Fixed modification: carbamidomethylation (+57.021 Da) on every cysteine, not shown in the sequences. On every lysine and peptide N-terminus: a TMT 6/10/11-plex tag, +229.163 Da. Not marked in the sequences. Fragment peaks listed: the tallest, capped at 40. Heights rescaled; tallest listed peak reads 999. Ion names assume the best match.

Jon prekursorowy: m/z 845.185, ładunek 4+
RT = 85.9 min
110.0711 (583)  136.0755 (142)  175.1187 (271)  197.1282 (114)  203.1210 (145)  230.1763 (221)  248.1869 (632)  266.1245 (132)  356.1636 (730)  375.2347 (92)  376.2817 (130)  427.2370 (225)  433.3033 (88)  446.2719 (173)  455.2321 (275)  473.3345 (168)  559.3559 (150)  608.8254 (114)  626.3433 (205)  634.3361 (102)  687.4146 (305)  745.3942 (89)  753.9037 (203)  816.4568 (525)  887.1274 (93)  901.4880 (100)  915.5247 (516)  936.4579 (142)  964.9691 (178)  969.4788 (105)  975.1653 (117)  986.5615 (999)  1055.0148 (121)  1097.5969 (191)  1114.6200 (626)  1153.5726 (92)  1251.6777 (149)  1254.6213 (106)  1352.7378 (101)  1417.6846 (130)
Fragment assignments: y1 at 175.1187 | y3 at 375.2347 | y4 at 446.2719 | y5 at 559.3559 | y6 at 687.4146 | y7 at 816.4568 | y8 at 915.5247 | y9 at 986.5615 | y10 at 1114.6200 | y11 at 1251.6777 | y11^2 at 626.3433 | y12 at 1352.7378 | y14^2 at 753.9037 | b15^2 at 936.4579 | b16^2 at 964.9691 | y10-NH3 at 1097.5969 | y14-NH3^2 at 745.3942 | b18-H2O^2 at 1055.0148 | int(HQ) at 266.1245 | imm(H) at 110.0711 | imm(Y) at 136.0755
Top hit: Q(-17.03)IMVYTHDSIGLGEDGPTHQAVEQLASLR
Estimated confidence: 0.25
Could also be: anything else [0.75]
Precursor neutral mass: 3376.711 Da

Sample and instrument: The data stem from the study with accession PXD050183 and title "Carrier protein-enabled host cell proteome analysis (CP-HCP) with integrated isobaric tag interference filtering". Sample: Escherichia coli. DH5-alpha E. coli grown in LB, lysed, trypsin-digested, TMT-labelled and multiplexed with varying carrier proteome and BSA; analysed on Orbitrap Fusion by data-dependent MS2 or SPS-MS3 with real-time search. Conditions of this sample: strain: DH5-alpha; material: cell lysate digest; medium: LB broth. Proteins were subjected to digestion with trypsin. Note that the data were acquired on Orbitrap Fusion with HCD fragmentation.